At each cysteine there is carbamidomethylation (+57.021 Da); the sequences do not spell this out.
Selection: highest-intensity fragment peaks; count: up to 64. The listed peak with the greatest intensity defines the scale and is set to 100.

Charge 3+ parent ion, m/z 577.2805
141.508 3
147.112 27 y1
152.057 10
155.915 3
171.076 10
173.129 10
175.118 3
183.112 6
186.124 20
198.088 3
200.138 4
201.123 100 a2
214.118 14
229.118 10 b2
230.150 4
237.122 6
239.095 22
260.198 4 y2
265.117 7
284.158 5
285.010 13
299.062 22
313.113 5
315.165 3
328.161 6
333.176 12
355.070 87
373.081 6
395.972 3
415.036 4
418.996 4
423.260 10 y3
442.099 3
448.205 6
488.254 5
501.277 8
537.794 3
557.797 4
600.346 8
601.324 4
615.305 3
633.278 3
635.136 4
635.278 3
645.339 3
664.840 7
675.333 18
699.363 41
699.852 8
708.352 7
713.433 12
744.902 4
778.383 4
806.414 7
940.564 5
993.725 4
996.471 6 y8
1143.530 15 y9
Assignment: DLETKFSENQDYLK
Confidence: good
Modifications: none | Error: -0.6 ppm | Intensity explained: 27% | Backbone bonds with an ion: 6 of 13 | Precursor neutral mass: 1728.820 Da | Order not fixed by the main ion series: D1-L2, E3-K5, S7-D11

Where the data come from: The origin of the sample is Caenorhabditis elegans. Cleaved with trypsin. MS/MS acquired on Q Exactive. The peak lists were processed by MaxQuant, which moves fragments of known charge to their 1+ m/z.